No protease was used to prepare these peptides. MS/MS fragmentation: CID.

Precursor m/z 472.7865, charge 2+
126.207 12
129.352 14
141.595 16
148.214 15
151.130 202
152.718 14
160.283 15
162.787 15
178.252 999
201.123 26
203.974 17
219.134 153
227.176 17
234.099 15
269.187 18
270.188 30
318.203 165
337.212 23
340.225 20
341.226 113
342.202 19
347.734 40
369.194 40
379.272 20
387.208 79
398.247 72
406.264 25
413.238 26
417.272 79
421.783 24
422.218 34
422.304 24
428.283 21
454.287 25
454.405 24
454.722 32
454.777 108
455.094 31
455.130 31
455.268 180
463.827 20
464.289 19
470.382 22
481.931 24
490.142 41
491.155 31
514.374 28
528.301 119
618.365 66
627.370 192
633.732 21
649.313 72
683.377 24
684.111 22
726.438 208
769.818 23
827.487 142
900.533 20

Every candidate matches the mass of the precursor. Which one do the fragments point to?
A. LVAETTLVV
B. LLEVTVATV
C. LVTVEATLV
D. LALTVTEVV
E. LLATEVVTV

Choice E, LLATEVVTV. The number of matched b and y ions is 2 for A, 4 for B, 1 for C, 1 for D and 8 for E.

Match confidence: confident, 99%
Matched peaks: y2-18 at 201.123; y2 at 219.134; b2 at 227.176; y3 at 318.203; y4 at 417.272; b5 at 528.301; b6 at 627.370; b7 at 726.438; b8 at 827.487